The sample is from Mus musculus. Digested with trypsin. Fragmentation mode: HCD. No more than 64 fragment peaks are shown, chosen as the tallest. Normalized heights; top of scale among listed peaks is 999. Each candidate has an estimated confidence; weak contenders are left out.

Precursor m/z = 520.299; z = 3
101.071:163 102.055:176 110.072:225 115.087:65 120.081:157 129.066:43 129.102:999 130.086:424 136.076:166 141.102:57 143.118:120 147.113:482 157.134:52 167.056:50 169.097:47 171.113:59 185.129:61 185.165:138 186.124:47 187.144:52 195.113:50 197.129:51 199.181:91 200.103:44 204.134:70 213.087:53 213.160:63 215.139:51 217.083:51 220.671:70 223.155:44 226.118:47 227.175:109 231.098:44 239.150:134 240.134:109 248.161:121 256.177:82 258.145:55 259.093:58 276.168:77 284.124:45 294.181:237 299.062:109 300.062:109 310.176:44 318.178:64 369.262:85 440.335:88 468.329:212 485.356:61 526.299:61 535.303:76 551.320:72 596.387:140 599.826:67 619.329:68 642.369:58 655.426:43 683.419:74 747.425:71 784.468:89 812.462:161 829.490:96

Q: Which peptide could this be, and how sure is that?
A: {"VRIVQSEKEELTK": "confident"}

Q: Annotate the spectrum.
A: y1-H2O (129.102), y1 (147.113), y1-NH3 (130.086), b4 (468.329), immonium E (102.055), immonium Q (101.071), b7 (812.462), b2-NH3^2 (120.081), b5 (596.387), b2-NH3 (239.150), y2 (248.161), a7 (784.468), a4 (440.335), b3 (369.262), b2 (256.177), b9^2 (535.303), b6 (683.419), y6 (747.425), y5 (619.329), b10^2 (599.826), b9-H2O^2 (526.299), a6 (655.426)

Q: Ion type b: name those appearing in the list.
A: b2, b3, b4, b5, b6, b7, b9 and b10.

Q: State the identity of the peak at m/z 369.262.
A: The ion at m/z 369.262 is b3, corresponding to the first 3 residues (VRI), charge 1+.